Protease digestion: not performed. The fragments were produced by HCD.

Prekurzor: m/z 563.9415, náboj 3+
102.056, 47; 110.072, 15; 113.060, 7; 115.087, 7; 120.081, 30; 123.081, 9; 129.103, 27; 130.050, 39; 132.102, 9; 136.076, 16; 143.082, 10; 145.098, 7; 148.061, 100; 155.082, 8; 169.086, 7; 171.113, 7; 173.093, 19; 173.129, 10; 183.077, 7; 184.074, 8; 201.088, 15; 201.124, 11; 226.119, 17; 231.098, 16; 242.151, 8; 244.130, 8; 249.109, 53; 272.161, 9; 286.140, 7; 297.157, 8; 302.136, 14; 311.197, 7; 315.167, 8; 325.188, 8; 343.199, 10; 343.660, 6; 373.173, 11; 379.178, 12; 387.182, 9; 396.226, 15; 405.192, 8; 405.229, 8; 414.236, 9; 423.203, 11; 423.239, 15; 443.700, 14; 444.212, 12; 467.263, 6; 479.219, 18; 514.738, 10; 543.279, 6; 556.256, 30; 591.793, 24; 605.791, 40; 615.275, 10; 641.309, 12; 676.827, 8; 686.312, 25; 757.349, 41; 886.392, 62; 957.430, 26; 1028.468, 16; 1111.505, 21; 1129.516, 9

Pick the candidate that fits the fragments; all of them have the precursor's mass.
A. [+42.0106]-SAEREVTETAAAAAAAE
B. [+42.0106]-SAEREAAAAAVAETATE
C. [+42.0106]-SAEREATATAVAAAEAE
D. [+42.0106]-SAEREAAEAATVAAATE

D, that is, [+42.0106]-SAEREAAEAATVAAATE. The counts of b and y ions that match are 4 for A, 9 for B, 6 for C and 16 for D.

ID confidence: 99%
Peaks accounted for: 148.061: y1, 249.109: y2, 130.050: b1, 201.088: b2, 615.275: b5, 686.312: b6, 343.660: b6^2, 757.349: b7, 379.178: b7^2, 886.392: b8, 443.700: b8^2, 957.430: b9, 479.219: b9^2, 1028.468: b10, 514.738: b10^2, 1129.516: b11, 231.098: y2-H2O, 373.173: y4-H2O, 444.212: y5-H2O, 543.279: y6-H2O, 183.077: b2-H2O, 1111.505: b11-H2O, 556.256: b11-H2O^2, 605.791: b12-H2O^2, 641.309: b13-H2O^2, 676.827: b14-H2O^2, 102.056: a1, 173.093: a2, 302.136: a3, 115.087: int AA-CO, 143.082: int AA, 171.113: int VA, 173.129: int TV-CO, 201.124: int TV, 226.119: int AAT-H2O, 242.151: int VAA, 244.130: int AAT, 272.161: int ATV, 315.167: int AAAT, 343.199: int AATV